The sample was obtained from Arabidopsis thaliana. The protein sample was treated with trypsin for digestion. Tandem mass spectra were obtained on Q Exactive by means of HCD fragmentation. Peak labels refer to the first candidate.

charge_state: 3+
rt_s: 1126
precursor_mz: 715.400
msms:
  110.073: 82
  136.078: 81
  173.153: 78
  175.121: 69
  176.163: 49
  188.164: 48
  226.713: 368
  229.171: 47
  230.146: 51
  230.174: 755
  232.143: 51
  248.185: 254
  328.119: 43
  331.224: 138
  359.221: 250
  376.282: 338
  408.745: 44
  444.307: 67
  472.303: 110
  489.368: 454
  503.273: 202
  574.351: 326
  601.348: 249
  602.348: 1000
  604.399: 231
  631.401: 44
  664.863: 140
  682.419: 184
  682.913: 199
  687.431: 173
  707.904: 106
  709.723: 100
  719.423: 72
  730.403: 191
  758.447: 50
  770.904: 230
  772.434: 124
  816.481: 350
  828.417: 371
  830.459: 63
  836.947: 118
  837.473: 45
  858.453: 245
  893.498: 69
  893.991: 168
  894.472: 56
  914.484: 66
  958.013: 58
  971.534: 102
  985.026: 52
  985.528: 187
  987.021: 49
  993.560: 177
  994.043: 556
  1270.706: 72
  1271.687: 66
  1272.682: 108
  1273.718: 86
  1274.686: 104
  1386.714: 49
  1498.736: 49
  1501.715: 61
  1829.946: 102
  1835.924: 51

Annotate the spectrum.
y1 +K[+229.1629] at 376.282; y2 +L at 489.368; y3 +D at 604.399; y4 +D at 719.423; y5 +P at 816.481; y5++ at 408.745; y10++ at 707.904; y11++ +E at 772.434; y12++ +E at 836.947; y13++ +I at 893.498; b1 +[+229.1629]-E at 359.221; b2 +I at 472.303; b3 +E at 601.348; b4 +E at 730.403; b5 +Q at 858.453; b6 +L at 971.534; b9++ +NSR at 664.863; b11++ +PD at 770.904; b12++ +D at 828.417; a1 at 331.224; a2 at 444.307; a5 at 830.459; precursor-NH3+++ at 709.723; internal PDD at 328.119; cleaved tag at 230.174

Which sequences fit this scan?
[+229.1629]-EIEEQLNSRPDDLK[+229.1629]
Posterior probability: 99%
Lower-ranked matches: n/a

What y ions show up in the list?
y1, y2, y3, y4, y5, y10, y11, y12 and y13.